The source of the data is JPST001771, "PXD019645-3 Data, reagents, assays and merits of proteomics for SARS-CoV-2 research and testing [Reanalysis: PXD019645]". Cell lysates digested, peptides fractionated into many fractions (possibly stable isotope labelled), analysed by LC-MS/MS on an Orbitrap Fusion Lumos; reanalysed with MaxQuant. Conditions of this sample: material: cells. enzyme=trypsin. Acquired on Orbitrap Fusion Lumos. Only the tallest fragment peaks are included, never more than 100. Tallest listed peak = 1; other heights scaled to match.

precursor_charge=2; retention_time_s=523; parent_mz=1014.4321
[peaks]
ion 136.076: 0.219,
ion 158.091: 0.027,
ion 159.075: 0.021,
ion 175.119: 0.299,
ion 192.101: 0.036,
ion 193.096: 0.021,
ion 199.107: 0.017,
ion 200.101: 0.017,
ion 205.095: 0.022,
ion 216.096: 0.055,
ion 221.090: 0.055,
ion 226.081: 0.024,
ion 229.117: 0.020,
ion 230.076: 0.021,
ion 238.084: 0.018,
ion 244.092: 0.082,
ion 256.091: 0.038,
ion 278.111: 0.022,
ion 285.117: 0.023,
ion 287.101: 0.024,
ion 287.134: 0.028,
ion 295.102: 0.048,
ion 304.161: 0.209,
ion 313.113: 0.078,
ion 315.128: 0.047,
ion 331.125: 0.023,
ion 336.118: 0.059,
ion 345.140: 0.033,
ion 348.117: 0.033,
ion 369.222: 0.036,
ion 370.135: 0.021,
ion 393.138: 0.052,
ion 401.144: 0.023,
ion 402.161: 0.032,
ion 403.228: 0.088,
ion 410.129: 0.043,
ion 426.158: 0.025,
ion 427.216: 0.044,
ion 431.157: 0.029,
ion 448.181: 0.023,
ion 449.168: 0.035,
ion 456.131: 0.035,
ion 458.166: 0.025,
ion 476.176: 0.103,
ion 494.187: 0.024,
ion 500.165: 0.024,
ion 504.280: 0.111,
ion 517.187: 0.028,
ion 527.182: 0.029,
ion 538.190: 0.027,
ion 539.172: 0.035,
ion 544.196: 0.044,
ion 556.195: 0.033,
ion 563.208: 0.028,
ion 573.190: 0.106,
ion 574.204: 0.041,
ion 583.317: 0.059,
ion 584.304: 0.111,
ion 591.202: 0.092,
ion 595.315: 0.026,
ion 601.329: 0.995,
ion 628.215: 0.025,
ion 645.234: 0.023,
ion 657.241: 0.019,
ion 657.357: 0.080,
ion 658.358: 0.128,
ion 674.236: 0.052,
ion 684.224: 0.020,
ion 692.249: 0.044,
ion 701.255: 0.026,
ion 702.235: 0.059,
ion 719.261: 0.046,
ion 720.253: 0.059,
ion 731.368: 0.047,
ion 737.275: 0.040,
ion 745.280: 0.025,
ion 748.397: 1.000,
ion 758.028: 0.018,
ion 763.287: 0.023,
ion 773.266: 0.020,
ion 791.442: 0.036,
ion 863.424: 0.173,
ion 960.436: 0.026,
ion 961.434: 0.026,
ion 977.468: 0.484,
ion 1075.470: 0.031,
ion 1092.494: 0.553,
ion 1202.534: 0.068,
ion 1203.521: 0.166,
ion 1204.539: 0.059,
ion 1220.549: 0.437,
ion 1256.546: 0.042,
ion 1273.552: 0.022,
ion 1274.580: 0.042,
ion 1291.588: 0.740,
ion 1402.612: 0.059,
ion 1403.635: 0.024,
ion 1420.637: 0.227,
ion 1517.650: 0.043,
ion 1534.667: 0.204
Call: YGDGTNEAQDNDFPTVER
Assignment confidence: 0.99
PTMs: none | Calculated mass: 2026.8504 Da | Error: -0.4 ppm | Bonds covered: 16 of 17 | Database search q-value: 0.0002 | Observed mass: 2026.850 Da
Explained peaks: [(136.076, "immonium Y"), (158.091, "y1-NH3"), (159.075, "internal GT"), (175.119, "y1"), (193.096, "a2"), (199.107, "internal PT"), (200.101, "internal AQ"), (216.096, "internal TN"), (221.090, "b2"), (226.081, "internal NE-H2O"), (229.117, "internal VE"), (230.076, "internal DN"), (244.092, "internal NE"), (287.134, "y2-NH3"), (304.161, "y2"), (315.128, "internal NEA"), (331.125, "internal GDGT"), (336.118, "b3"), (345.140, "internal TNE"), (393.138, "b4"), (402.161, "internal GTNE"), (403.228, "y3"), (427.216, "internal PTVE"), (476.176, "b5-H2O"), (494.187, "b5"), (504.280, "y4"), (583.317, "y5-H2O"), (584.304, "y5-NH3"), (591.202, "b6-NH3"), (601.329, "y5"), (719.261, "b7-H2O"), (720.253, "b7-NH3"), (731.368, "y6-NH3"), (737.275, "b7"), (748.397, "y6"), (863.424, "y7"), (960.436, "y8-NH3"), (961.434, "y8-NH3 13C"), (977.468, "y8"), (1075.470, "y9-NH3"), (1092.494, "y9"), (1202.534, "y10-H2O"), (1203.521, "y10-NH3"), (1220.549, "y10"), (1291.588, "y11"), (1402.612, "y12-H2O"), (1420.637, "y12"), (1517.650, "y13-NH3"), (1534.667, "y13")]